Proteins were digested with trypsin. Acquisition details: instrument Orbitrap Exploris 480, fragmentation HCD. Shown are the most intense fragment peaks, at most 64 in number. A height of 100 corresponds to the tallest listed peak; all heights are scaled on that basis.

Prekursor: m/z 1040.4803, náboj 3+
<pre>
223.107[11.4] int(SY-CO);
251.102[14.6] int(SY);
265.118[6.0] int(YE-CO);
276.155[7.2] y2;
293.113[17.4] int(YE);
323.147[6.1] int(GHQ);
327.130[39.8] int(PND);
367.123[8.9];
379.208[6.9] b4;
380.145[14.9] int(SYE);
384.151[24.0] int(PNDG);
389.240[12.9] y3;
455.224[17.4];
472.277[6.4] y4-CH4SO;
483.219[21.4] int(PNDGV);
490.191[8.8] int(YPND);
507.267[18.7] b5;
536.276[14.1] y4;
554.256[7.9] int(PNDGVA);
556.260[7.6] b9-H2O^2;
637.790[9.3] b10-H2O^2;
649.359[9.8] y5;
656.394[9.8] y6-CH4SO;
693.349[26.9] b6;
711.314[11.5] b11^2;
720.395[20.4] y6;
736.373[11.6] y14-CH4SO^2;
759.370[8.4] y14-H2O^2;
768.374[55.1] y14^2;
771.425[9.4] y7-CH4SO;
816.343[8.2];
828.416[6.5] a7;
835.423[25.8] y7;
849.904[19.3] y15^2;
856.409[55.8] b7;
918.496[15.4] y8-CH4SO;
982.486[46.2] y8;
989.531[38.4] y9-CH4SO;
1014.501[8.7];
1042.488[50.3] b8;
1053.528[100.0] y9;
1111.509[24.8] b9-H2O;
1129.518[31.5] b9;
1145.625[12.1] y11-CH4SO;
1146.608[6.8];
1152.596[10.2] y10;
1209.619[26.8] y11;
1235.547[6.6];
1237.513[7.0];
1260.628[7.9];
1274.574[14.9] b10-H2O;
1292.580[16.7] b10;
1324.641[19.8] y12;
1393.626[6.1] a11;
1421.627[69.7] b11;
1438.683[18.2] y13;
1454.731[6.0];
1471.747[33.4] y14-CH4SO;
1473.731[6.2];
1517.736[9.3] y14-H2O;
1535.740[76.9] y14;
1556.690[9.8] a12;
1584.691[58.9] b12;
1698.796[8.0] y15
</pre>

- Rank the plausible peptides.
  AIGHQWYWSYEYPNDGVAFDALM(+15.99)LEK (confident, 99%)

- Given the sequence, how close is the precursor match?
  Calc. m/z 1040.4796, error +0.6 ppm.

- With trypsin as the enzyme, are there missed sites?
  The peptide contains none.

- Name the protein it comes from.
  Cytochrome c oxidase subunit 2 (ctaC, P08306), residues 145 to 170.